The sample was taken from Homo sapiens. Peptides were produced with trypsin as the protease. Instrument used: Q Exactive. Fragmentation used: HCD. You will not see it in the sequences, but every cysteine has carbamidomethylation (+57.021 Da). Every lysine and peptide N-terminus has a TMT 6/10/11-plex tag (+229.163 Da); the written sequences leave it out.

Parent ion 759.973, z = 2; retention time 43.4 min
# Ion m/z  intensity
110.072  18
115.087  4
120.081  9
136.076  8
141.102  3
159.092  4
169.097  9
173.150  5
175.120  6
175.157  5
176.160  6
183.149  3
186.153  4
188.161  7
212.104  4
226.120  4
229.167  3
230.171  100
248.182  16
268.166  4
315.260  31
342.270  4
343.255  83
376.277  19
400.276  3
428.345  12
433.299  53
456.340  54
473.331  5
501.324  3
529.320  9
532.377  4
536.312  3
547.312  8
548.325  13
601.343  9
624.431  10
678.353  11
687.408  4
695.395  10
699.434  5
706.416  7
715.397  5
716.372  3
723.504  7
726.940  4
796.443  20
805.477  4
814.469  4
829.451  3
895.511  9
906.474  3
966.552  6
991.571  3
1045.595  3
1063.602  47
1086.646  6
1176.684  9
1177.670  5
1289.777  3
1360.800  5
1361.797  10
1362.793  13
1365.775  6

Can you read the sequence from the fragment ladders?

The neutral mass of the precursor (m/z 759.973, 2+) is 1517.931 Da.

y ladder as read from the C-terminus, with water plus a proton (19.018) as the base:
y1 376.277: +357.259 = K(+229.16)
y2 433.299: +57.022 = G
y3 548.325: +115.026 = D
y4 695.395: +147.070 = F
y5 796.443: +101.048 = T
y6 895.511: +99.068 = V
y7 966.552: +71.041 = A
y8 1063.602: +97.050 = P
y9 1176.684: +113.082 = L/I
The gap from the last y ion to the whole peptide (MH+) is 342.25, which corresponds to L/I with the terminal +229.16

From a start of one proton (1.007), the b ions read from the N-terminal end:
b1 343.255: +342.248 = L/I with the terminal +229.16
b2 456.340: +113.085 = L/I
b4 624.431: +168.091 = a gap that may be A + P (this step gives no order)
b5 723.504: +99.073 = V
b? 1086.646: +363.142 = residues left unassigned
MH+ less water exceeds the last b ion by 414.28, corresponding to a gap that may be G + K(+229.16) (this step gives no order)

Assigned peptide LLPAVTFDGK, theoretical mass 1517.922 Da. The masses do not tell L from I, so that choice is not read from the ladders.

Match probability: 99%
What each peak is: 376.277 (y1 +K) | 433.299 (y2 +G) | 548.325 (y3 +D) | 695.395 (y4 +F) | 796.443 (y5 +T) | 895.511 (y6 +V) | 966.552 (y7 +A) | 1063.602 (y8 +P) | 1176.684 (y9 +L) | 343.255 (b1 +L) | 456.340 (b2 +L) | 624.431 (b4 +PA) | 723.504 (b5 +V) | 1086.646 (b8 +TFD) | 1045.595 (y8-H2O) | 315.260 (a1) | 428.345 (a2) | 141.102 (int. PA-CO) | 169.097 (int. PA) | 268.166 (int. PAV) | 120.081 (immonium F) | 230.171 (tag ion)
Likely interfering peptide: LGEWVGLCK/2 at m/z 760.44, with 400.276 (b2) | 529.320 (b3) | 536.312 (y2) | 706.416 (y4) | 715.397 (b4) | 814.469 (b5)